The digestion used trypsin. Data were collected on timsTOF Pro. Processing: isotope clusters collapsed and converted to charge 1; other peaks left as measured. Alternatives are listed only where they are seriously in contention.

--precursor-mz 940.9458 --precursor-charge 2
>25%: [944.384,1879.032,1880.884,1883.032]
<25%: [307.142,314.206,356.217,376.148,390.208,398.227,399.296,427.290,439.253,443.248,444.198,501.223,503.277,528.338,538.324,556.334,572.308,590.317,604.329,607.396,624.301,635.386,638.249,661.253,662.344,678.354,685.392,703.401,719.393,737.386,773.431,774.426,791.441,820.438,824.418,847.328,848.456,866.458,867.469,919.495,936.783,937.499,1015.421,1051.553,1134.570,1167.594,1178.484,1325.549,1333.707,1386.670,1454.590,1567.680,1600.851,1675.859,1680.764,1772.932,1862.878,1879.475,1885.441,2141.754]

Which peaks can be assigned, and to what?
* 307.142 = y_2 +C[+57.0215]K
* 444.198 = y_3 +H
* 501.223 = y_4 +G
* 661.253 = y_5 +C[+57.0215]
* 847.328 = y_6 +W
* 944.384 = y_7 +P
* 1015.421 = y_8 +A
* 1178.484 = y_9 +Y
* 1325.549 = y_10 +F
* 1454.590 = y_11 +E
* 1567.680 = y_12 +L
* 1680.764 = y_13 +L
* 314.206 = b_3 +TVL
* 427.290 = b_4 +L
* 556.334 = b_5 +E
* 703.401 = b_6 +F
* 866.458 = b_7 +Y
* 937.499 = b_8 +A
* 538.324 = b_5-H2O
* 685.392 = b_6-H2O
* 848.456 = b_7-H2O
* 919.495 = b_8-H2O
* 399.296 = a_4
* 528.338 = a_5
* 1880.884 = parent
* 356.217 = int(LLE)
* 638.249 = int(PWC[+57.0215]GH)
* 867.469 = b_7 13C

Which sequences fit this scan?
TVLLEFYAPWC[+57.0215]GHC[+57.0215]K
Certainty: 99%

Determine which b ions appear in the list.
b3, b4, b5, b6, b7 and b8.

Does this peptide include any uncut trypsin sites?
There are none.